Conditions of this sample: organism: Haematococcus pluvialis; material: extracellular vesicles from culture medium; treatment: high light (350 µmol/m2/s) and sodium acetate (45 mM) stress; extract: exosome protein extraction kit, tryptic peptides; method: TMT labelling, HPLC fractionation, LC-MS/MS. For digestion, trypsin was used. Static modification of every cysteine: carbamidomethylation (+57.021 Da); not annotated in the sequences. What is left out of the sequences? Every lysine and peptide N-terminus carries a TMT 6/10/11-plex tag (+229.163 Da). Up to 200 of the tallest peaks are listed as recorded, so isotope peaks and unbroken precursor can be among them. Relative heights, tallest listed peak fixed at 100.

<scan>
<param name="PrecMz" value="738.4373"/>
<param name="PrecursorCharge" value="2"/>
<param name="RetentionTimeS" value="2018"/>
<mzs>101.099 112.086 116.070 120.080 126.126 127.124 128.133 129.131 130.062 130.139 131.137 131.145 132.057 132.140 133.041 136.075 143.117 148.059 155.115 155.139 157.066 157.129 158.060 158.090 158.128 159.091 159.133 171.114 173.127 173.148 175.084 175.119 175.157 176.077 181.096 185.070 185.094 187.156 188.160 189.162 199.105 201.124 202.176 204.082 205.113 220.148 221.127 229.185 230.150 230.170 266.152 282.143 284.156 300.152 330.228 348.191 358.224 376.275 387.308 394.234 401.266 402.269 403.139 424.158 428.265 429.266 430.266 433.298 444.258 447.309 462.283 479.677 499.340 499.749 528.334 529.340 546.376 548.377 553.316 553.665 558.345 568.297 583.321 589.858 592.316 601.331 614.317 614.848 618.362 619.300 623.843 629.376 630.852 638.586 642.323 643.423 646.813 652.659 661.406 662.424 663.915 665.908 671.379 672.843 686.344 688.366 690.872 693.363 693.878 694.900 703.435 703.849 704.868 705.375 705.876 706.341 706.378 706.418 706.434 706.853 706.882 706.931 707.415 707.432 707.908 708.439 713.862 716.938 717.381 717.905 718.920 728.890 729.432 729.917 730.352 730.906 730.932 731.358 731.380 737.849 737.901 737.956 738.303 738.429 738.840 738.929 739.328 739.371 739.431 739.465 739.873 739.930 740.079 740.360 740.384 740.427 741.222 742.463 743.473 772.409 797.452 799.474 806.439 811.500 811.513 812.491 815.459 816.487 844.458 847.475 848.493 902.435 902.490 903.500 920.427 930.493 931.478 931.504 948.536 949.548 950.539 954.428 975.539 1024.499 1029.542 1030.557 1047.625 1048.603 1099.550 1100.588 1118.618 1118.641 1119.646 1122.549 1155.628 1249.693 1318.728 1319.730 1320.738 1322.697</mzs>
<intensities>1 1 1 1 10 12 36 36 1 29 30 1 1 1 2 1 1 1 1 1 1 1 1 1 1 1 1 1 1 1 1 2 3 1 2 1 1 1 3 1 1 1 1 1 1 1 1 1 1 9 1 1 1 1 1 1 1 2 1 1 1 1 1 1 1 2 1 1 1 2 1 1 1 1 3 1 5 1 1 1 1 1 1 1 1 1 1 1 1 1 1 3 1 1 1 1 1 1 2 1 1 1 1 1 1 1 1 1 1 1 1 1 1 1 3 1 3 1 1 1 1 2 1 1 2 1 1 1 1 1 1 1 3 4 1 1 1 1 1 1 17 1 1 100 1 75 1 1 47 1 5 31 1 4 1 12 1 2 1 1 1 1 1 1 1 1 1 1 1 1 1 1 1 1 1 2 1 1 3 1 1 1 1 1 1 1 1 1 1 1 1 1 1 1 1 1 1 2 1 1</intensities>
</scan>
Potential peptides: {"QAVTWDVAK": "confident"}
Bond coverage: 8 of 8 | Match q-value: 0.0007 | Observed mass: 1474.860 Da | Stretches of unproven order: none
Fragment annotation:
| m/z | ion |
|---|---|
| 126.126 | reporter ion |
| 127.124 | reporter ion |
| 128.133 | reporter ion |
| 129.131 | reporter ion |
| 130.139 | reporter ion |
| 131.137 | reporter ion |
| 131.145 | reporter ion |
| 132.140 | reporter ion isotope |
| 159.091 | immonium W |
| 230.170 | cleaved tag |
| 330.228 | a1 |
| 358.224 | b1 |
| 376.275 | y1 |
| 401.266 | a2 |
| 429.266 | b2 |
| 430.266 | b2 isotope |
| 447.309 | y2 |
| 528.334 | b3 |
| 529.340 | b3 isotope |
| 546.376 | y3 |
| 629.376 | b4 |
| 661.406 | y4 |
| 729.432 | p-H2O++ |
| 729.917 | p-NH3++ |
| 738.429 | p++ |
| 738.929 | p++ isotope |
| 739.431 | p++ 2nd isotope |
| 739.930 | p++ 3rd isotope |
| 797.452 | b5-H2O |
| 815.459 | b5 |
| 847.475 | y5 |
| 902.490 | a6 |
| 903.500 | a6 isotope |
| 930.493 | b6 |
| 931.504 | b6 isotope |
| 948.536 | y6 |
| 1029.542 | b7 |
| 1100.588 | b8 |
| 1118.641 | y8 |
| 1119.646 | y8 isotope |